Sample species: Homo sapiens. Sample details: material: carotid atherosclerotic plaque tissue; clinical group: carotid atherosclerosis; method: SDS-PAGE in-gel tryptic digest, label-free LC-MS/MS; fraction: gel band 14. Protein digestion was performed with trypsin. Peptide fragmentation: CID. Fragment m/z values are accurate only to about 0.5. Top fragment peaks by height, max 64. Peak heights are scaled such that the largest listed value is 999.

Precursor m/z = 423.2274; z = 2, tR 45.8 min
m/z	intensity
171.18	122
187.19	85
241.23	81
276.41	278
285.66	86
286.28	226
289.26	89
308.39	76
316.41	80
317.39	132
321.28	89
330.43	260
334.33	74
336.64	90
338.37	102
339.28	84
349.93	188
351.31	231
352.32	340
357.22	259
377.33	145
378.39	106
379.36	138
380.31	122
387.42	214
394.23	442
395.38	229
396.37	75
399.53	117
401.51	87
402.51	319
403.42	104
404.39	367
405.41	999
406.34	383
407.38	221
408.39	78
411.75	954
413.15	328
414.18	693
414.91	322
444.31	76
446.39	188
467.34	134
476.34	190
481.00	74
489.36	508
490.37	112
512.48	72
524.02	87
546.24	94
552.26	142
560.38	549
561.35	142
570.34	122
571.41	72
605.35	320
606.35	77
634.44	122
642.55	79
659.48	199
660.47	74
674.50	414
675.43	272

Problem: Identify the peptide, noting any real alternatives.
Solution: ADVASLNR (very strong, 99%)

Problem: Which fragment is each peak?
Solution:
  414.18 prec-H2O++
  560.38 y5
  489.36 y4
  402.51 y3
  330.43 y6++
  357.22 b4
  286.28 b3
  659.48 y6
  561.35 y5 isotope
  490.37 y4 isotope
  403.42 y3 isotope
  289.26 y2
  187.19 b2
  642.55 y6-NH3
  444.31 b5
  660.47 y6 isotope

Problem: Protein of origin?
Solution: Tropomyosin beta chain (TPM2, P07951), residues 83 to 90; number of other genes with the same peptide: 1.

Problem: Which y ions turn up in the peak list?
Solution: y2, y3, y4, y5 and y6.